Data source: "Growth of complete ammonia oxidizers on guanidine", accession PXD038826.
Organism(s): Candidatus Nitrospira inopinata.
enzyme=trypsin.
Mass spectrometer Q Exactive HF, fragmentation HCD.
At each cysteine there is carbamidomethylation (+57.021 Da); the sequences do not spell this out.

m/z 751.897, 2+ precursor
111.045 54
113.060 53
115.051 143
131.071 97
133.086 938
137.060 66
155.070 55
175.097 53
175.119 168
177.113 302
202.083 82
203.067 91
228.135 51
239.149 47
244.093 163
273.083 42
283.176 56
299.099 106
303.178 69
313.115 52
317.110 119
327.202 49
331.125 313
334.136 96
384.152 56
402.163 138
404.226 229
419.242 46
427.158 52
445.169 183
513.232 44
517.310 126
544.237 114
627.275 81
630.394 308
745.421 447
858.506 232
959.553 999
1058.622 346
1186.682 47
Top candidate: (carb)-ASDQVTIDLLTQR 85%
PTMs: carbamylation on the N-terminus
Formula: C62H107N19O24
Bonds covered: 12 of 12
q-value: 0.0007
Protein: Ferritin/DPS domain-containing protein (NITINOP_1435, A0A0S4KTB6)
Location: 142-154
Protein's organism: Candidatus Nitrospira
Measured neutral mass: 1501.779 Da
Fragment matches: 959.55 -> y8, 745.42 -> y6, 1058.62 -> y9, 331.13 -> int SDQ, 630.39 -> y5, 858.51 -> y7, 404.23 -> y3, 445.17 -> b4, 175.12 -> y1, 244.09 -> int DQ, 115.05 -> b1, 517.31 -> y4, 317.11 -> b3, 544.24 -> b5, 299.10 -> b3-H2O, 203.07 -> int SD, 202.08 -> b2, 627.28 -> b6-H2O, 303.18 -> y2, 427.16 -> b4-H2O, 313.12 -> int SDQ-H2O, 228.14 -> int QV, 1186.68 -> y10